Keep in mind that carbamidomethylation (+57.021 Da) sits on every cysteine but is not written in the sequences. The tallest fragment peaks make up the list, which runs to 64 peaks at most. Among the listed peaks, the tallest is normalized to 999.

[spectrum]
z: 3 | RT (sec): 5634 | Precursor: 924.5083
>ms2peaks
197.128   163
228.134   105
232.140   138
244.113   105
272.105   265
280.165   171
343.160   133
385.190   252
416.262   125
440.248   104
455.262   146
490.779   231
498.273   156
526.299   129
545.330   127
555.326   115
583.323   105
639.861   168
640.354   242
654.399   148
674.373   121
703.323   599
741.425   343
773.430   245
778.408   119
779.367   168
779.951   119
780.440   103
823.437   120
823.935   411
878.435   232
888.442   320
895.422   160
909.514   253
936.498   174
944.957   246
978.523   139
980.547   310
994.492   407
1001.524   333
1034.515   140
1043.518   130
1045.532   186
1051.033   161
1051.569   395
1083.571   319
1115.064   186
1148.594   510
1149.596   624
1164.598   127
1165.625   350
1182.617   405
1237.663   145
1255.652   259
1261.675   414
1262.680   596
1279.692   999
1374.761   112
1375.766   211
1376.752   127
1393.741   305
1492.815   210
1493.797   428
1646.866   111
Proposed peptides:
#1 RLGLDVSPAAANIDVPVFYVEGLEVK [high, 99%]
Precursor error: +4.5 ppm; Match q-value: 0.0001; Protein: Tic22-like (Esi_0371_0006, D7FZH1); Protein positions: 274-299; Protein's organism: Ectocarpus siliculosus; Precursor neutral mass: 2770.503 Da
Peak annotations: 545.330 y5 | 674.373 y6 | 773.430 y7 | 936.498 y8 | 1083.571 y9 | 1279.692 y11 | 640.354 y11 2+ | 1493.797 y13 | 555.326 b5 | 654.399 b6 | 741.425 b7 | 909.514 b9 | 455.262 b9 2+ | 980.547 b10 | 490.779 b10 2+ | 526.299 b11 2+ | 1165.625 b12 | 583.323 b12 2+ | 639.861 b13 2+ | 1393.741 b14 | 1492.815 b15 | 1262.680 y11-NH3 | 1051.033 y20-NH3 2+ | 1148.594 b12-NH3 | 1261.675 b13-NH3 | 197.128 internal VP | 228.134 internal NI | 343.160 internal NID | 1149.596 b12-NH3 iso1

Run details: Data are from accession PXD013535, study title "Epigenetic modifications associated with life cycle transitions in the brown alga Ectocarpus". Sample: Ectocarpus siliculosus. Sample conditions: strain: Ec32; material: histones from isolated nuclei; extract: acid-extracted histones, SDS-PAGE gel band, protease digest. The enzyme used for digestion was trypsin. The mass spectrometer used was Q Exactive HF-X, with HCD as the fragmentation method.